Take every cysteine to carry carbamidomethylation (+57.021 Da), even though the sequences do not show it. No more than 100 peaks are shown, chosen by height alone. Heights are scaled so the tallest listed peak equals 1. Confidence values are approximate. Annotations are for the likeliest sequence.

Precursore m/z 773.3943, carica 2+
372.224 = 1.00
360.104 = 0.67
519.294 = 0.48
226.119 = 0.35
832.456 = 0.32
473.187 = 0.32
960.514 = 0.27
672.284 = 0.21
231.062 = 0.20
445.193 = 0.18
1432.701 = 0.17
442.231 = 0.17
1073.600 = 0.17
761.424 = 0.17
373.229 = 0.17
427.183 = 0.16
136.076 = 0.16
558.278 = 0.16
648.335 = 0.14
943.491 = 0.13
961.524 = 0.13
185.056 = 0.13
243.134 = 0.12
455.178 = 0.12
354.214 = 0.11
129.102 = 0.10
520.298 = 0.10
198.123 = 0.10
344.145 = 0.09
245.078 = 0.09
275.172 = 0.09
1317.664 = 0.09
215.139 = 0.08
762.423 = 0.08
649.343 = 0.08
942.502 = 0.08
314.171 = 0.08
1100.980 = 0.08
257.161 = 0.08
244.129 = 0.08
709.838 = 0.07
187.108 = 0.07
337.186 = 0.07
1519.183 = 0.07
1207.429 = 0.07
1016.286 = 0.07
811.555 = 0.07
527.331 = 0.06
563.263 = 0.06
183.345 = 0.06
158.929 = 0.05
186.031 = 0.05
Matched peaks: 129.102 y1-H2O, 198.123 internal-PQ-CO, 215.139 internal-EI-CO, 226.119 internal-PQ, 231.062 internal-N[Deamidated]D, 243.134 internal-EI, 245.078 internal-DE, 257.161 y2-H2O, 275.172 y2, 314.171 internal-ALE, 344.145 b3, 354.214 y3-H2O, 360.104 internal-N[Deamidated]DE, 372.224 y3, 373.229 y3 iso1, 442.231 internal-EIQA, 445.193 a4, 455.178 b4-H2O, 473.187 b4, 519.294 y4, 520.298 y4 iso1, 648.335 y5, 649.343 y5 iso1, 761.424 y6, 762.423 y6 iso1, 832.456 y7, 942.502 y8-H2O, 943.491 y8-NH3, 960.514 y8, 961.524 y8 iso1, 1073.600 y9, 1317.664 y11, 1432.701 y12
Assignment: IN[Deamidated]DEIQALEFPQK [99%]
Elemental formula: C69H108N16O24
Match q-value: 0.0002
Neutral mass: 1544.774 Da

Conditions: Enzyme: trypsin. Acquisition instrument: Q Exactive.